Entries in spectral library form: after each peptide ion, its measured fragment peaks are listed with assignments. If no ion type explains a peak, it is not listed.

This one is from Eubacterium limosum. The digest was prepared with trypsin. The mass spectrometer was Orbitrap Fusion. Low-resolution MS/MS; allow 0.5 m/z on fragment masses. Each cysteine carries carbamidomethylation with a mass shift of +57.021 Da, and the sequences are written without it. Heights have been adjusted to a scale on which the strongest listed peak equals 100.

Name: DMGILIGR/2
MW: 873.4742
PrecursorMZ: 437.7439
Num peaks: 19
219.1 17 a2
229.1 11 b2-H2O
232.1 17 y2
247.1 18 b2
304.2 9 b3
345.3 22 y3
389.2 16 a4
417.2 72 b4
418.2 10 b4 13C
428.9 18 precursor-H2O^2
458.3 100 y4
459.3 22 y4 13C
530.3 19 b5
531.3 4 b5 13C
571.4 5 y5
628.5 48 y6
629.4 15 y6 13C
643.3 15 b6
644.4 5 b6 13C
Confidence: 0.99

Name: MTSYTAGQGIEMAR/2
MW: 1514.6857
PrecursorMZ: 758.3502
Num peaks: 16
377.3 24 y3
506.2 64 y4
556.3 11 a5
619.5 17 y5
637.3 20 b6-H2O
642.5 26 y12^2
655.4 23 b6
676.4 55 y6
694.5 17 b7-H2O
749.3 59 precursor-H2O^2
804.4 14 y7
861.5 100 y8
862.6 24 y8 13C
1010.6 19 b10
1033.6 42 y10
1139.7 15 b11
Confidence: 0.99

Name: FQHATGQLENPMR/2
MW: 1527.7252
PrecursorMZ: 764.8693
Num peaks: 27
403.2 8 y3
413.2 9 b3
484.4 7 b4
517.3 17 y4
518.2 4 y4 13C
585.3 11 b5
618.5 17 y11-H2O^2
627.5 100 y11^2
646.3 8 y5
647.3 3 y5 13C
756.1 45 precursor-H2O^2
759.4 4 y6
883.5 7 b8
884.6 4 b8 13C
887.6 3 y7
944.5 16 y8
945.5 6 y8 13C
994.4 3 b9-H2O
1012.5 10 b9
1045.6 36 y9
1046.5 18 y9 13C
1116.6 25 y10
1117.6 11 y10 13C
1126.6 7 b10
1127.5 5 b10 13C
1253.7 15 y11
1254.8 7 y11 13C
Confidence: 0.99